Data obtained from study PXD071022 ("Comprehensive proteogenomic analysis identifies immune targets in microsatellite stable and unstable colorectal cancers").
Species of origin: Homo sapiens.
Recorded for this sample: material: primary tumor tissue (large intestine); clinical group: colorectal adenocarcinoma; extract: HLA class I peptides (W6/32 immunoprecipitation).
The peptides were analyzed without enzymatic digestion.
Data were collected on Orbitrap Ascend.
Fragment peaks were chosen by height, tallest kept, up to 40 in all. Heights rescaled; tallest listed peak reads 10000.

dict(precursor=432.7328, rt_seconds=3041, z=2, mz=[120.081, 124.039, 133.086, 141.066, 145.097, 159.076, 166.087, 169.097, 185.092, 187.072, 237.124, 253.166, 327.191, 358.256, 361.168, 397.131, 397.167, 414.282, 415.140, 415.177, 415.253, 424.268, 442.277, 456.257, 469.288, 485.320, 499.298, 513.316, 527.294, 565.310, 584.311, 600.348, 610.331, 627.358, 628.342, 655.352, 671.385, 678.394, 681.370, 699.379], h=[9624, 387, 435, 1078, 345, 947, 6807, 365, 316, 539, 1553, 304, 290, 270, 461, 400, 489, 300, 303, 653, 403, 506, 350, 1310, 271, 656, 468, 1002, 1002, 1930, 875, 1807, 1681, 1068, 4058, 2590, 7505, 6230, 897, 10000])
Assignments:
166.087  y1+
237.124  y2+
565.310  y5+
678.394  y6+
187.072  b2+
456.257  b4+
527.294  b5+
628.342  b6+
699.379  b7+
610.331  b6-H2O+
681.370  b7-H2O+
159.076  a2+
499.298  a5+
600.348  a6+
671.385  a7+
442.277  internal IRAT
120.081  immonium F
Suggested sequence: GEIRATAF
P(correct): 99%
Mods: none
Elemental formula: C38H61N11O12
Theoretical neutral mass: 863.4501 Da
Backbone bonds with an ion: 6 of 7
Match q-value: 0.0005
Organism: Homo sapiens
Measured neutral mass: 863.451 Da
Order taken from the database: G1-E2